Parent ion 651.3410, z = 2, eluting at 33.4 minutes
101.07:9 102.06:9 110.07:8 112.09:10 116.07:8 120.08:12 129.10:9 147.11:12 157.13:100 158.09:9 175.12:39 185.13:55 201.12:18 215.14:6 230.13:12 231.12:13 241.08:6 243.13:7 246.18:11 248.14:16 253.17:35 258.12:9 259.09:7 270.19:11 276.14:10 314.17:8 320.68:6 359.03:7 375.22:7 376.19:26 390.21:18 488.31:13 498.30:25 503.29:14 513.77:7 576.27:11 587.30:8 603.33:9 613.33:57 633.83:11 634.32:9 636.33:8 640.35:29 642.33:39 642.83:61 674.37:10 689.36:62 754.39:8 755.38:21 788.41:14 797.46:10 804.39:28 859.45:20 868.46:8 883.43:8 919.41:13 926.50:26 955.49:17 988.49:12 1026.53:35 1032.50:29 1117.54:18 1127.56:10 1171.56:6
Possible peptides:
1. IRLDDLAESNR [very strong, 99%]
Molecular formula: C53H92N18O20
Calculated mass: 1300.6735 Da
Precursor error: -4.7 ppm
Matched intensity: 58%
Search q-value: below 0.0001
Fragment ions: {"imm(E)": 102.06, "imm(R-NH3)": 112.09, "internal LA-CO": 157.13, "y1-NH3+": 158.09, "y1+": 175.12, "internal LA": 185.13, "b2-NH3+": 253.17, "b2+": 270.19, "internal LAE": 314.17, "y3+": 376.19, "b4+": 498.30, "y5+": 576.27, "b5+": 613.33, "prec-H2O++": 642.33, "prec-NH3++": 642.83, "y6+": 689.36, "b7+": 797.46, "y7+": 804.39, "y8+": 919.41, "b8+": 926.50, "y9+": 1032.50, "b10+": 1127.56, "y10-NH3+": 1171.56}

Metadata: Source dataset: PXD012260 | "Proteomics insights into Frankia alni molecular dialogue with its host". The sample originates from Frankia alni ACN14a. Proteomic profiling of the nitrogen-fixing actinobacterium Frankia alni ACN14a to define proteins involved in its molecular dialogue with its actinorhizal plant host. Experimental condition: strain: ACN14a. Enzymatic digestion was performed using trypsin. Instrument = Q Exactive.